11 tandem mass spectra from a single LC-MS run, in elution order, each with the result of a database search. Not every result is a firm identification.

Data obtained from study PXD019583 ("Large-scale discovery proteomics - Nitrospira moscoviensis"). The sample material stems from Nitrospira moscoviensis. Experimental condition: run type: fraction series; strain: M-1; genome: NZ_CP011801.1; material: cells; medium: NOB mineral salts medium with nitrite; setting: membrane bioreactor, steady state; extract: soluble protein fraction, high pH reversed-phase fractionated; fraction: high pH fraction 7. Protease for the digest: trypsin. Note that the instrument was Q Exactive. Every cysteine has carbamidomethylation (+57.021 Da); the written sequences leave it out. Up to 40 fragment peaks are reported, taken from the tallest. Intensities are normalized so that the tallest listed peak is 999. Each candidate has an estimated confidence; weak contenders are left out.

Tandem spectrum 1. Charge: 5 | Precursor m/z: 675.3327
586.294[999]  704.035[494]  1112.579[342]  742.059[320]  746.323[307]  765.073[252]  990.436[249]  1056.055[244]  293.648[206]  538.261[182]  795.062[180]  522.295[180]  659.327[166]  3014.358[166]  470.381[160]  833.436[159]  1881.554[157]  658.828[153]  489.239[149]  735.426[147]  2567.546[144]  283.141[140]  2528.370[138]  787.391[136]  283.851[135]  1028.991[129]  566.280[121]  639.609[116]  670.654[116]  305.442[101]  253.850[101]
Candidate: N(+0.98)GRPHEFVHLQPARPISTALCPFCPGQER
ID confidence: moderate, 80%
Fragment annotation: {"internal PGQ": 283.141, "y5++": 293.648, "y4": 489.239, "b9++": 538.261, "y5": 586.294, "b11++": 658.828, "b11++ isotope": 659.327, "b19+++": 704.035, "y6": 746.323, "b21+++": 795.062, "y8": 990.436, "y18++": 1028.991}

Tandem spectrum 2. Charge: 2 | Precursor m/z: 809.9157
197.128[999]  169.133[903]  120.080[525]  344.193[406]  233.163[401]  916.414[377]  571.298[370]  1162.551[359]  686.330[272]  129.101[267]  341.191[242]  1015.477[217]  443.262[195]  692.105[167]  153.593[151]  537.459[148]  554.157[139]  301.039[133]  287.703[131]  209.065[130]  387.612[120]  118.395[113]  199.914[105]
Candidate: FIPVFVTEN(+0.98)MVGHK
ID confidence: high, 90%
Fragment annotation: {"imm F": 120.080, "y1-H2O": 129.101, "internal PV-CO": 169.133, "internal PV": 197.128, "a2": 233.163, "y3": 341.191, "internal PVF": 344.193, "internal PVFV": 443.262, "y5": 571.298, "y6": 686.330, "y8": 916.414, "y9": 1015.477, "y10": 1162.551}

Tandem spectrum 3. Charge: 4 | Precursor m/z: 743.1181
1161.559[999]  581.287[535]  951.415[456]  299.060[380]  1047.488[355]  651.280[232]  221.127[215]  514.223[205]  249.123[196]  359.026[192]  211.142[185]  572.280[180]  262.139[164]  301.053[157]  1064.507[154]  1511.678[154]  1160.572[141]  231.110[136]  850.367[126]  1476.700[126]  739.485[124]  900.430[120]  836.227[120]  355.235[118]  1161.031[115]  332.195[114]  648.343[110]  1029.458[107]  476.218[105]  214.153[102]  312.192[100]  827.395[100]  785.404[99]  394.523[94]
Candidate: unassigned

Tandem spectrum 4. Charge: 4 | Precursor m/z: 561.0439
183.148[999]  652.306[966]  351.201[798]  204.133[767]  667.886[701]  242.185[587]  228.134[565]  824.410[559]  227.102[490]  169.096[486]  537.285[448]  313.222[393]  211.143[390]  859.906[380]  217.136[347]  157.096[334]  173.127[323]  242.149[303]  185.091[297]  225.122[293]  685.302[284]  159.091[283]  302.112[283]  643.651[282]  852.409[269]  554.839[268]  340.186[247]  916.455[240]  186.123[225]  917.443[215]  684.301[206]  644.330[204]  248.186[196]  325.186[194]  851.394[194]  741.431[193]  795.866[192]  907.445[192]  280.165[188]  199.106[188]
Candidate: IKAPISSDKLIGQTVDWFGK plus a calcium ion in place of two protons (+37.947 Da), site not determined
ID confidence: low, 40%
Fragment annotation: {"imm W": 159.091, "y2-H2O": 186.123, "y2": 204.133, "b2": 242.185, "b3": 313.222, "y3": 351.201, "y4": 537.285, "y17+++": 643.651, "y5": 652.306, "y15-NH3++": 851.394, "y15++": 859.906, "y16-H2O++": 907.445, "y16++": 916.455}

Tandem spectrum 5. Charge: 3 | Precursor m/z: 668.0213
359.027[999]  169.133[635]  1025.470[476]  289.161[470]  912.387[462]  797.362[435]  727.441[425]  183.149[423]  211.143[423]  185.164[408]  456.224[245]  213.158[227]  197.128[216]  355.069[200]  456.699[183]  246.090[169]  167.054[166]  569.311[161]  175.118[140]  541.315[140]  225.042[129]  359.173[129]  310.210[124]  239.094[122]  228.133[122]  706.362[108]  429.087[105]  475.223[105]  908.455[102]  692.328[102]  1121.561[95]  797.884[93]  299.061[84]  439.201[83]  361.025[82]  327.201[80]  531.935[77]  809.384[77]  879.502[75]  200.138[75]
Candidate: VLPVPLMNIIN(+0.98)GGAHADNR
ID confidence: very high, 99%
Fragment annotation: {"y1": 175.118, "a2": 185.164, "b2": 213.158, "y2": 289.161, "b3": 310.210, "internal LMN": 359.173, "internal PLMN": 456.224, "y9++": 456.699, "y4": 475.223, "internal PLMNI": 569.311, "y13++": 692.328, "y8": 797.362, "y9": 912.387, "y10": 1025.470}

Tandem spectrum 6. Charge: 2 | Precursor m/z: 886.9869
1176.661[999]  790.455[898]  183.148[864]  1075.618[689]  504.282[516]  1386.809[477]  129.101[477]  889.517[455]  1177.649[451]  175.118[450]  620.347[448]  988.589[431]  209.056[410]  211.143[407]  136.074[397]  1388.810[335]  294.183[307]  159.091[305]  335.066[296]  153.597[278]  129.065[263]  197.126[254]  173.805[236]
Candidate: AGEAGPLTSVVGIGLFQR via the M+1 peak
ID confidence: very high, 99%
Fragment annotation: {"b2": 129.065, "y1": 175.118, "internal PL-CO": 183.148, "internal PL": 211.143, "y5": 620.347, "y7": 790.455, "y8": 889.517, "y9": 988.589, "y10": 1075.618, "y11": 1176.661, "y13": 1386.809}

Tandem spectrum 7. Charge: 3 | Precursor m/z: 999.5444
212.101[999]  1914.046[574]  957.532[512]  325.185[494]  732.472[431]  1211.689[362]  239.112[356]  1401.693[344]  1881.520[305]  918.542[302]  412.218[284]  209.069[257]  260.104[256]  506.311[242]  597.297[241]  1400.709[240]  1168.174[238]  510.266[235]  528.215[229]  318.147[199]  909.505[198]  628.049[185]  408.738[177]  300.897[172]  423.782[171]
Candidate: ANPNLSPLM(+15.99)KPLNLTAEEKADLIAFLR via the M+1 peak
ID confidence: low, 60%
Fragment annotation: {"internal PNL": 325.185, "internal PNLS": 412.218, "y4": 506.311, "b5": 510.266, "b6": 597.297, "y6": 732.472, "y8": 918.542, "y17++": 957.532, "y17": 1914.046}

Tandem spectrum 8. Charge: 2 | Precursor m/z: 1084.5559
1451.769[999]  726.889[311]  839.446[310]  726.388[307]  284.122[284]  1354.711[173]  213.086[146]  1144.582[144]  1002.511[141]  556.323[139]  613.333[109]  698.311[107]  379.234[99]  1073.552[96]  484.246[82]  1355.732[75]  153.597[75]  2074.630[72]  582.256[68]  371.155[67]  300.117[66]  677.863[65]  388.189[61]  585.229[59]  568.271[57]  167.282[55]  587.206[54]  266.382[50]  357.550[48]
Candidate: TMSPDALPPLAAYPWPGNIR via the M+1 peak
ID confidence: high, 90%
Fragment annotation: {"internal PD": 213.086, "internal PDA": 284.122, "internal SPD": 300.117, "internal SPDA": 371.155, "internal ALPP": 379.234, "b6-H2O": 585.229, "internal PPLAAY": 613.333, "y12++": 677.863, "b7-H2O": 698.311, "y13++": 726.388, "y13++ isotope": 726.889, "y7": 839.446, "y8": 1002.511, "y9": 1073.552, "y10": 1144.582, "y12": 1354.711, "y13": 1451.769}

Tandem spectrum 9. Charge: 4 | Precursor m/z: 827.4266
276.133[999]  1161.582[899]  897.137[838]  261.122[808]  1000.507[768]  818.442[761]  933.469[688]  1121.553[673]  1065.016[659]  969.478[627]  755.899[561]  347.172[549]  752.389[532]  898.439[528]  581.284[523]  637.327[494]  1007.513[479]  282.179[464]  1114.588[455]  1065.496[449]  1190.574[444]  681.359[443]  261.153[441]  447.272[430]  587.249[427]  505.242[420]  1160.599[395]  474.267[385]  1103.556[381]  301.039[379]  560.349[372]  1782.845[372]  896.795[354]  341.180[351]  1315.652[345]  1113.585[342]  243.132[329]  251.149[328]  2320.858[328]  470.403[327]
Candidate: SAFQALPVIHLN(+0.98)GLMSDGPDKITFAATQYAK via the M+1 peak
ID confidence: high, 90%
Fragment annotation: {"internal ALP": 282.179, "y6++": 341.180, "internal AFQ": 347.172, "internal PVIH": 447.272, "b5": 505.242, "y6": 681.359, "y7": 752.389, "y14++": 755.899, "y25+++": 896.795, "y25+++ isotope": 897.137, "b17++": 898.439, "y9": 1000.507, "y19++": 1007.513, "y20++": 1065.016, "y10": 1113.585, "y10 isotope": 1114.588, "y21++": 1121.553}

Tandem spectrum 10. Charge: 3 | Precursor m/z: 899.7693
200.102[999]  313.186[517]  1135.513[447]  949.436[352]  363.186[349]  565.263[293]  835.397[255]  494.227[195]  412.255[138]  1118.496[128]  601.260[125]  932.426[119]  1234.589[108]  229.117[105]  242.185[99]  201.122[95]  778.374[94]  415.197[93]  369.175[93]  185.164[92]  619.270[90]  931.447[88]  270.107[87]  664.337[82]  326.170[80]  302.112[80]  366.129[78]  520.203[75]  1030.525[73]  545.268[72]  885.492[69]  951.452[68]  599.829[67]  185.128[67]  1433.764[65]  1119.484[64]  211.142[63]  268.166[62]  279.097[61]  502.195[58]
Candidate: AQIVSYDATVLDWVWNGNVAMSEK via the M+1 peak
ID confidence: very high, 99%
Fragment annotation: {"b2": 200.102, "internal TV": 201.122, "internal LD": 229.117, "internal YD": 279.097, "internal DW": 302.112, "b3": 313.186, "y3": 363.186, "internal SYD": 366.129, "b4": 412.255, "internal LDW": 415.197, "y4": 494.227, "y5": 565.263, "y6": 664.337, "y7": 778.374, "y8": 835.397, "b9-H2O": 931.447, "b9-NH3": 932.426, "y9": 949.436, "b10-H2O": 1030.525, "y10-NH3": 1118.496, "y10": 1135.513, "y11": 1234.589}

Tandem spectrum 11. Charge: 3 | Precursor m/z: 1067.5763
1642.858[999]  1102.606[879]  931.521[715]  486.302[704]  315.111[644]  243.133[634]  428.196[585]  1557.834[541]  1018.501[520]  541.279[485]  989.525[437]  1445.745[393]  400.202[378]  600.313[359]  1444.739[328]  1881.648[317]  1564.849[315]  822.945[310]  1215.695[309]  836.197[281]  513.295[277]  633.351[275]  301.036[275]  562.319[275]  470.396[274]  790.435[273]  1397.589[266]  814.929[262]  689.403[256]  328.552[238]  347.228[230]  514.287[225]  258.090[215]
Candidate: LEVEPLHLPVDMAIPCGLILNELATNSLK via the M+1 peak
ID confidence: high, 90%
Fragment annotation: {"b2": 243.133, "internal PC": 258.090, "internal PCG": 315.111, "y3": 347.228, "internal IPCG": 428.196, "internal PCGLI": 541.279, "y5": 562.319, "y6": 633.351, "b8": 931.521, "y9": 989.525, "y10": 1102.606, "y11": 1215.695, "b13": 1444.739, "b13 isotope": 1445.745, "b14": 1557.834, "y15": 1642.858}